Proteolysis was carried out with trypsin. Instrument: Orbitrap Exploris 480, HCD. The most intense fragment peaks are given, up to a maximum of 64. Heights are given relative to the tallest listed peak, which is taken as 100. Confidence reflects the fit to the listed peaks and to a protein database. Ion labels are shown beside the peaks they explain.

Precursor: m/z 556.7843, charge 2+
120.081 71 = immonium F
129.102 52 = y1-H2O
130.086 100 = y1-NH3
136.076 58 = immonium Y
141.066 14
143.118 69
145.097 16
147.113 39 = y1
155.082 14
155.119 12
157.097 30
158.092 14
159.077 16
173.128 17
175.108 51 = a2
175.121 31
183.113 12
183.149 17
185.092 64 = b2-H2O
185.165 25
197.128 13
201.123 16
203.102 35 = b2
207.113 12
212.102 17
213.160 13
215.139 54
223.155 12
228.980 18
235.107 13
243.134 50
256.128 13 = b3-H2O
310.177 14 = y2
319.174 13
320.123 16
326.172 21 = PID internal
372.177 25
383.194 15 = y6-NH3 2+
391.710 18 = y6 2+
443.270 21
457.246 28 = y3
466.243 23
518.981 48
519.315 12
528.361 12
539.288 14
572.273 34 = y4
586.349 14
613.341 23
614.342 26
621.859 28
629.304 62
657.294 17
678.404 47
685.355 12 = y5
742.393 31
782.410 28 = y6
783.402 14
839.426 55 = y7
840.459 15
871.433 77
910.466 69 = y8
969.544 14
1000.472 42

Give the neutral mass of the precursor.
It is 1111.554 Da, since (m/z − 1.00728) × 2 gives that value.

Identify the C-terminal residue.
That is lysine (K).

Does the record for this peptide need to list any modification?
Nope.

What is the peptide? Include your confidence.
1. TTAGPIDFYK (confidence 99%)

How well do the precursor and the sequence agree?
The theoretical m/z is 556.7848, which gives an error of -0.8 ppm.